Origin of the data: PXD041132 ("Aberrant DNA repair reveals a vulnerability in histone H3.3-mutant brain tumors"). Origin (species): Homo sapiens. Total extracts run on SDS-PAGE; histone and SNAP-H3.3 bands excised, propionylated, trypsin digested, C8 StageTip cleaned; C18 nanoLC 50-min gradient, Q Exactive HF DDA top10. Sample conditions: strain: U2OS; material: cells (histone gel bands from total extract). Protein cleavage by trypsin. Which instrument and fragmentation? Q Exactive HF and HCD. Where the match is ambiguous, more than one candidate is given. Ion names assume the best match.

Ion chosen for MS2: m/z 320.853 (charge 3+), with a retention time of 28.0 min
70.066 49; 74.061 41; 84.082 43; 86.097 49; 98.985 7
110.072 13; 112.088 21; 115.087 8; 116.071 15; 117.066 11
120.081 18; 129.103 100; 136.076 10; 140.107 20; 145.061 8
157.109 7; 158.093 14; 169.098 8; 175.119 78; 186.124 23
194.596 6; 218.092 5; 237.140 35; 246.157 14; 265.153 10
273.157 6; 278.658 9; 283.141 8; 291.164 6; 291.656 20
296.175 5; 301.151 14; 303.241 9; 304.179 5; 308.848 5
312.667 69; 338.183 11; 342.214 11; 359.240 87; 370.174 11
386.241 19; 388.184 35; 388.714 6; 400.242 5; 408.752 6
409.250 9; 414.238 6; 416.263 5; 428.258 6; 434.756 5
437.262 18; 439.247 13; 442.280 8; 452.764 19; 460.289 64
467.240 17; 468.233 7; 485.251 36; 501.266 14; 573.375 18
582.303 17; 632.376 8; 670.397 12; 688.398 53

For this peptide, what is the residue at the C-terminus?
It is arginine (R).

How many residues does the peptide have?
Its length is 8 residues.

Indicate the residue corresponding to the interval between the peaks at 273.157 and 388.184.
The gap comes to 115.027. The residue that fits is aspartate (D), residue mass 115.027.

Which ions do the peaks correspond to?
ion	m/z
y_1	175.119
y_2	359.240
y_3	460.289
y_4	573.375
y_5	688.398
y_6^2	408.752
y_7^2	437.262
b_2	145.061
b_3	273.157
b_4	388.184
b_4^2	194.596
b_5	501.266
y_1-H2O	157.109
y_1-NH3	158.093
y_2-NH3	342.214
y_3-H2O	442.280
y_5-H2O	670.397
y_6-NH3^2	400.242
y_7-H2O^2	428.258
b_4-H2O	370.174
a_2	117.066
internal GK	186.124
internal GKD	301.151
internal GKDL	414.238
immonium T	74.061
immonium K-NH3	84.082
immonium L/I	86.097
immonium R-NH3	112.088

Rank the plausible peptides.
SGKDLTK(prop)R, probability 0.90